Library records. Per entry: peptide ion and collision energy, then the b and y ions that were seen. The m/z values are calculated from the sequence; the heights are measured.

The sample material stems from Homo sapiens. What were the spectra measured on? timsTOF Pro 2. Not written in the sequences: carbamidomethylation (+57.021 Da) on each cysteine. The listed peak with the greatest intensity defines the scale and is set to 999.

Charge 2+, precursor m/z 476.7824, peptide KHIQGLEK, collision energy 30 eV
276.155 [999] y2; 389.239 [826] y3; 446.261 [493] y4; 564.325 [321] b5;
574.320 [444] y5; 677.409 [469] b6; 687.404 [567] y6; 824.462 [999] y7

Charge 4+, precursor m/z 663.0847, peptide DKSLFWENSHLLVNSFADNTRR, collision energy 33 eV
273.659 [706] y4 2+; 440.225 [719] y7 2+; 444.245 [306] b4; 540.763 [773] y9 2+;
546.311 [466] y4; 590.297 [546] y10 2+; 591.314 [146] b5; 646.839 [573] y11 2+;
703.381 [440] y12 2+; 732.375 [133] y6; 815.426 [679] y14 2+; 872.448 [999] y15 2+;
936.969 [879] y16 2+; 1030.009 [853] y17 2+; 1103.543 [186] y18 2+

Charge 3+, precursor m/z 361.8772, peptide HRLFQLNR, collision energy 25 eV
289.162 [816] y2; 402.246 [999] y3; 473.783 [703] y7 2+; 530.305 [338] y4;
554.320 [492] b4; 682.378 [957] b5; 795.462 [520] b6

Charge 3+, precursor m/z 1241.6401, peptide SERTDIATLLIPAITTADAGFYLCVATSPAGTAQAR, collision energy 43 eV
603.321 [388] y6; 771.411 [358] y8; 874.427 [999] b8; 920.954 [701] y18 2+;
1079.573 [179] b21 2+; 1100.595 [388] b10; 1129.596 [403] y12; 1161.105 [477] b22 2+;
1213.679 [611] b11; 1255.621 [149] y25 2+; 1289.627 [373] y13; 1425.247 [537] y28 2+;
1433.239 [477] b27 2+; 1675.353 [343] b33 2+

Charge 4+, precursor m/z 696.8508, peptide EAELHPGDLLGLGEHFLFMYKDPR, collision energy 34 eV
201.087 [85] b2; 272.172 [999] y2; 330.130 [94] b3; 387.199 [376] y3;
580.273 [410] b5; 677.325 [222] b6; 677.342 [384] y10 2+; 678.357 [435] y5;
734.347 [85] b7; 770.374 [598] y12 2+; 784.889 [572] b15 2+; 809.397 [444] y6;
849.374 [85] b8; 855.427 [376] y14 2+; 858.423 [862] b16 2+; 962.458 [606] b9;
988.499 [256] b18 2+; 1075.542 [205] b10; 1103.062 [435] y19 2+; 1132.563 [94] b11;
1135.551 [555] b20 2+

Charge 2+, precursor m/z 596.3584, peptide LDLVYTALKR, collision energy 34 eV
229.118 [525] b2; 342.202 [384] b3; 416.298 [960] y3; 487.335 [666] y4;
588.383 [999] y5; 751.446 [359] y6; 850.515 [461] y7

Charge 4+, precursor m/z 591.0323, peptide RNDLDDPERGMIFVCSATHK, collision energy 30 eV
352.163 [329] y6 2+; 385.219 [252] y3; 386.178 [779] b3; 456.257 [999] y4;
543.289 [450] y5; 584.771 [461] b10 2+; 614.289 [263] b5; 650.291 [373] b11 2+;
703.319 [428] y6; 706.833 [637] b12 2+; 729.316 [758] b6; 780.367 [834] b13 2+;
802.388 [527] y7; 816.903 [121] y14 2+; 829.901 [154] b14 2+; 953.433 [527] b16 2+

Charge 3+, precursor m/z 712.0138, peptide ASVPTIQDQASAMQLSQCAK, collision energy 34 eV
483.231 [999] y8 2+; 506.239 [735] y4; 569.329 [764] b6; 593.271 [838] y5;
706.355 [852] y6; 719.327 [573] y13 2+; 834.414 [147] y7; 940.473 [162] b9;
965.454 [309] y8; 1036.491 [162] y9; 1123.523 [970] y10; 1169.580 [147] b12;
1194.561 [793] y11; 1322.619 [617] y12; 1437.646 [353] y13; 1565.705 [676] y14

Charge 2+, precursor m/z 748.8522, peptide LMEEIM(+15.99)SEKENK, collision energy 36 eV
503.217 [571] b4; 518.293 [999] y4; 734.368 [999] y6; 881.403 [589] y7;
994.487 [196] y8; 1236.549 [178] b10; 1383.613 [731] y11

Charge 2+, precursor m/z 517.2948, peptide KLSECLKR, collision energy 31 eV
303.214 [30] y2; 416.298 [136] y3; 576.329 [237] y4; 705.371 [76] y5;
731.376 [98] b6; 792.403 [999] y6; 905.487 [182] y7

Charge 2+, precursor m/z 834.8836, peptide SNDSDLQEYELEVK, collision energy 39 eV
317.109 [988] b3; 375.224 [999] y3; 404.141 [231] b4; 488.308 [421] y4;
519.168 [105] b5; 617.350 [263] y5; 632.252 [231] b6; 760.311 [105] b7;
780.414 [526] y6; 889.353 [620] b8; 909.456 [105] y7; 1037.515 [494] y8;
1052.417 [284] b9; 1150.599 [568] y9; 1265.626 [494] y10; 1294.543 [210] b11;
1352.658 [105] y11; 1467.685 [526] y12

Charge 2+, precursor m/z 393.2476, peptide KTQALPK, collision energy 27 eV
244.166 [729] y2; 357.250 [380] y3; 358.208 [373] b3; 428.287 [222] y4;
429.246 [389] b4; 542.330 [270] b5; 556.345 [999] y5; 639.382 [602] b6;
657.393 [650] y6

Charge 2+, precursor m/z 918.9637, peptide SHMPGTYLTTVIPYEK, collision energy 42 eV
225.098 [568] b2; 356.139 [999] b3; 510.213 [211] b5; 536.271 [293] y4;
611.261 [229] b6; 649.356 [92] y5; 748.424 [220] y6; 774.324 [229] b7;
887.408 [92] b8; 950.519 [495] y8; 1188.572 [128] b11; 1301.656 [110] b12;
1384.736 [202] y12; 1481.789 [92] y13

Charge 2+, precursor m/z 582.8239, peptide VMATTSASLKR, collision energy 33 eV
503.330 [578] y4; 504.249 [624] b5; 661.399 [156] y6; 762.447 [749] y7;
863.495 [827] y8; 934.532 [999] y9; 1065.572 [187] y10